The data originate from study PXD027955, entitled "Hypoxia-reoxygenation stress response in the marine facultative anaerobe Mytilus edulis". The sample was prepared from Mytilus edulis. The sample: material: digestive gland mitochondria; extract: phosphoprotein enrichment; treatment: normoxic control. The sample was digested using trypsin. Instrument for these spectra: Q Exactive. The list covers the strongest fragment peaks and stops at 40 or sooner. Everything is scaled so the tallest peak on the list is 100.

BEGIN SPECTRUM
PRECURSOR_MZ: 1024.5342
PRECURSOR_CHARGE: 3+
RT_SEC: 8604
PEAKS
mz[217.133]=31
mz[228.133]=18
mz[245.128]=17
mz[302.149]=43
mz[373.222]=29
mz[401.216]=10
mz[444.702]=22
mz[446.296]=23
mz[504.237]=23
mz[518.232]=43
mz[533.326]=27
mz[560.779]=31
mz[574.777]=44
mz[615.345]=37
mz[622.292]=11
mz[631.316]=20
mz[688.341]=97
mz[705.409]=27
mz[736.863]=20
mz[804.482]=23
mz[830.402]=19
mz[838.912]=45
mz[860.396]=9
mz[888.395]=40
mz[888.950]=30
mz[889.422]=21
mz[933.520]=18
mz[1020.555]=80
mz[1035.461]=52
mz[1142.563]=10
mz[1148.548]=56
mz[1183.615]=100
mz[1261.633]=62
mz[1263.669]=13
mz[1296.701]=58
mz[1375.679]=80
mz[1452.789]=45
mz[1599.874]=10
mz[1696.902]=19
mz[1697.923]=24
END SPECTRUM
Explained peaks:
1183.615: y11
688.341: b11^2
1375.679: b11
1020.555: y10
1261.633: b10
1296.701: y12
1148.548: b9
1035.461: b8
1452.789: y14
838.912: b14^2
574.777: b9^2
302.149: int. PFG
518.232: b8^2
888.395: b7
217.133: int. PF-CO
533.326: y5
705.409: y7
446.296: y4
804.482: y8
444.702: b7^2
736.863: b12^2
631.316: b10^2
1696.902: y16
830.402: b14-NH3^2
933.520: y9
228.133: b2
245.128: int. PF
622.292: b5
401.216: int. PFGV
1599.874: y15
860.396: a7
Shortlist:
1) INQEHEHFLINPFGVLYSEVTASSLVK, probability 99%
Modified residues: none
Formula: C141H215N35O42
Error: +1.4 ppm
Cleavages seen: 18 of 26
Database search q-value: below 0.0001
Protein: ADD (MEDL_12448, A0A8S3QPR8)
Protein positions: 159-185
Organism: Mytilus edulis
Measured neutral mass: 3070.581 Da
Order not shown by the fragments: I1-N2, Q3-H5, E6-H7, T21-A22, S24-K27